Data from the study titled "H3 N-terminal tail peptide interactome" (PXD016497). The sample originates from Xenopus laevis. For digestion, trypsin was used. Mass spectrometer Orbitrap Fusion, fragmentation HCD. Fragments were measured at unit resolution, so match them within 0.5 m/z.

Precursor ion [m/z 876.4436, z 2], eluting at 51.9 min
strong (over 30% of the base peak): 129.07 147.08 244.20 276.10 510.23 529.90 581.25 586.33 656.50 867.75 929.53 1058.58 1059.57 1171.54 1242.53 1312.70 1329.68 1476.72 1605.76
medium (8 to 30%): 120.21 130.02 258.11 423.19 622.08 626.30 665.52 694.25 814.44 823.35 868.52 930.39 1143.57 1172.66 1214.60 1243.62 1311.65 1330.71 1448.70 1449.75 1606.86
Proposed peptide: RGEIGLTSDEIASFEK
Confidence in the match: secure, 99%
Chemical formula: C75H122N20O28
Backbone bonds with an ion: 9 of 15
Stretches of unproven order: R1-L6, T7-S8
Interpreted peaks: 120.21 Imm-F; 129.07 a1; 147.08 y1; 258.11 y2-H2O; 276.10 y2; 423.19 y3; 510.23 y4; 529.90 b10++; 581.25 y5; 586.33 b11++; 622.08 b12++; 626.30 b6; 665.52 b13++; 694.25 y6; 814.44 b8; 823.35 y7; 867.75 parent-H2O++; 929.53 b9; 930.39 b9 isotope; 1058.58 b10; 1059.57 b10 isotope; 1143.57 a11; 1171.54 b11; 1172.66 b11 isotope; 1214.60 a12; 1242.53 b12; 1243.62 b12 isotope; 1311.65 b13-H2O; 1329.68 b13; 1330.71 b13 isotope; 1448.70 a14; 1476.72 b14; 1605.76 b15; 1606.86 b15 isotope